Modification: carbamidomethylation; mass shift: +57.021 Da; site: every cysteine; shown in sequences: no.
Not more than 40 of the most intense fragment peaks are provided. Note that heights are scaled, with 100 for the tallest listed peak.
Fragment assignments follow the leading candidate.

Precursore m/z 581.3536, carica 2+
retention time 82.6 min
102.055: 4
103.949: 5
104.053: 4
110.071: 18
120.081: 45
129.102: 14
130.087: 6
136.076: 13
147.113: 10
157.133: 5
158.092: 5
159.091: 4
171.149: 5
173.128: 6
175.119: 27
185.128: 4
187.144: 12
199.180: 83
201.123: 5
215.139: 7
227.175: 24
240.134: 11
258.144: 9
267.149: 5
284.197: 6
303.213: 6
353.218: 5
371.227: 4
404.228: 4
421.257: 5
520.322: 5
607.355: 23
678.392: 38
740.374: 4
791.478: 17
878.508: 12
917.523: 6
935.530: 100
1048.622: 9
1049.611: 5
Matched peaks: 120.081 = immonium F, 157.133 = int. LA-CO, 158.092 = y1-NH3, 173.128 = int. SL-CO, 175.119 = y1, 185.128 = int. LA, 199.180 = a2, 201.123 = int. SL, 227.175 = b2, 240.134 = int. LGS-H2O, 258.144 = int. LGS, 284.197 = b3, 353.218 = b4-H2O, 371.227 = b4, 404.228 = y3-NH3, 421.257 = y3, 520.322 = y4, 607.355 = y5, 678.392 = y6, 791.478 = y7, 878.508 = y8, 917.523 = y9-H2O, 935.530 = y9, 1048.622 = y10
First choice: LLGSLASVFVR (0.99)
Modified residues: none
Monoisotopic mass: 1160.6917 Da
Matched intensity: 79%
Bond coverage: 9 of 10
From protein: Histone deacetylase 4 (HDAC4, P56524)
Protein positions: 738-748
Protein's organism: Homo sapiens
Precursor neutral mass: 1160.693 Da
Stretches of unproven order: F9-V10

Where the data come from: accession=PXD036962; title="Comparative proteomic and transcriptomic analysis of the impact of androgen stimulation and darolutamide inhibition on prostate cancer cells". Taxonomy: Homo sapiens. Recorded for this sample: strain: VCaP; material: prostate cancer cell line. The digestion used trypsin. Instrument: Q Exactive Plus, HCD.